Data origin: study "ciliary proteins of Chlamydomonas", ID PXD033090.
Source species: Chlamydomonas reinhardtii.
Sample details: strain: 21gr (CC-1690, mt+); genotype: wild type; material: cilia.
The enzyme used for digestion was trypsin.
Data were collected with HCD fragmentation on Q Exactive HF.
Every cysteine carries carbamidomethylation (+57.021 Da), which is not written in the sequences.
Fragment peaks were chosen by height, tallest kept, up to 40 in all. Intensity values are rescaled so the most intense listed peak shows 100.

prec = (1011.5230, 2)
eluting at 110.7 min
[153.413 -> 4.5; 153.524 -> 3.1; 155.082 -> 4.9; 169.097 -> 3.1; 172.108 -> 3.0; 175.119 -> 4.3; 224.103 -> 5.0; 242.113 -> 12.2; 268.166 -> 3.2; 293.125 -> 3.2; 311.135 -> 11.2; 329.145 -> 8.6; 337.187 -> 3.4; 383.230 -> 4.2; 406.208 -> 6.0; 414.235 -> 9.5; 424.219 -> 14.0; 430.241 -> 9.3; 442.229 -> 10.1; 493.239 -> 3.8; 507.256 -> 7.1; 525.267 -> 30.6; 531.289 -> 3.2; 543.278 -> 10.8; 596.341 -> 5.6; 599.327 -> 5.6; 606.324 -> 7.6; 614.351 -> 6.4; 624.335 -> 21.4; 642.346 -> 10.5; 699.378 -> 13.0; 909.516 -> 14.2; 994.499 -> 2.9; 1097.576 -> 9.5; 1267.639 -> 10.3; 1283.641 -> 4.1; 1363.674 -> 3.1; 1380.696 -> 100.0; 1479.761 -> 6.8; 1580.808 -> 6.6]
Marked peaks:
y1: 175.119
y4: 430.241
y5: 531.289
y7: 699.378
y9: 909.516
y11: 1097.576
y13: 1283.641
y14: 1380.696
y15: 1479.761
y16: 1580.808
b2: 155.082
b3: 242.113
b4: 329.145
b5: 442.229
b6: 543.278
b7: 642.346
y14-NH3: 1363.674
b3-H2O: 224.103
b4-H2O: 311.135
b5-H2O: 424.219
b6-H2O: 525.267
b7-H2O: 624.335
a5: 414.235
a7: 614.351
internal PA: 169.097
internal LPAT: 383.230
Best candidate: PGSSLTVPGEGMPLPATPSAR, 0.99
Calculated mass: 2021.0252 Da
Matched intensity: 83%
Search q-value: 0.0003
Order not shown by the fragments: P1-G2, G9-E10, G11-M12, P13-L14, P15-A16, P18-A20